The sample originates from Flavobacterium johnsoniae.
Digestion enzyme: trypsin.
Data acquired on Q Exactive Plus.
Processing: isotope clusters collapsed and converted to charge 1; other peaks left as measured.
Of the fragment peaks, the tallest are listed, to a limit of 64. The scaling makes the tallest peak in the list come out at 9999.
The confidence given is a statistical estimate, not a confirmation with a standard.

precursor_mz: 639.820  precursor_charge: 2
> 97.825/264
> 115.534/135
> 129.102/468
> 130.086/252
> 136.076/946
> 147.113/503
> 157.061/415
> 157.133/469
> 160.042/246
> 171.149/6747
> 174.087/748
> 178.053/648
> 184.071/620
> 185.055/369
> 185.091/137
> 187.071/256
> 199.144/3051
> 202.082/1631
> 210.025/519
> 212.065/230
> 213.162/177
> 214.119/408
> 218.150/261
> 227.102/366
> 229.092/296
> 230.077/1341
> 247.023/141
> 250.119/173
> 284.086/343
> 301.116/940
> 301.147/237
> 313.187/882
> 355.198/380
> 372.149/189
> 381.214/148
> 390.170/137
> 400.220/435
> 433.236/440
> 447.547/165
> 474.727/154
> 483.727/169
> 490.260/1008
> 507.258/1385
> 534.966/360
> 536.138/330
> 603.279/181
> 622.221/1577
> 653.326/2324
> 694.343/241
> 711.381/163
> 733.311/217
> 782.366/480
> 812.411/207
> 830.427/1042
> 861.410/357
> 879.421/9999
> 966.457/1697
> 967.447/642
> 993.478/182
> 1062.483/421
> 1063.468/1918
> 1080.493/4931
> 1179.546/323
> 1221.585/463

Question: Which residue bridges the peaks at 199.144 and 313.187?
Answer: The interval measures 114.043 and matches asparagine (N), residue mass 114.043.

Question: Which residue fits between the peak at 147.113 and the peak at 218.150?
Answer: Difference 71.037, in line with alanine (A) (residue mass 71.037).

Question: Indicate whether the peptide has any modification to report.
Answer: No reportable modification.

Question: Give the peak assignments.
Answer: {"129.102": "y1-H2O+", "130.086": "y1-NH3+", "136.076": "immonium Y", "147.113": "y1+", "171.149": "a2+", "174.087": "int NS-CO", "184.071": "int NS-H2O", "185.091": "int SP", "199.144": "b2+", "202.082": "int NS", "214.119": "int VN", "218.150": "y2+", "227.102": "int PE", "313.187": "b3+", "400.220": "b4+", "433.236": "y4+", "474.727": "y9-H2O++", "483.727": "y9++", "490.260": "y5+", "653.326": "y6+", "782.366": "y7+", "861.410": "y8-H2O+", "879.421": "y8+", "966.457": "y9+", "1062.483": "y10-H2O+", "1063.468": "y10-NH3+", "1080.493": "y10+"}

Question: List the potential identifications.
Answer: VVNSPEYGSQAK
Estimated confidence: 99%

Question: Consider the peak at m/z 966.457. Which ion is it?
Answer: At m/z 966.457: y9+, corresponding to the last 9 residues (SPEYGSQAK), charge 1+.

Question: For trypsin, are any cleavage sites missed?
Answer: Count: 0.

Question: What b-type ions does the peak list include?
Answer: b2, b3 and b4.

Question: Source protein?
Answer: Ancillary SecYEG translocon subunit/Cell division coordinator CpoB TPR domain-containing protein (BKM63_12280, A0A1J7BRK3), residues 166 to 177; the same sequence is also encoded elsewhere (other genes: 1).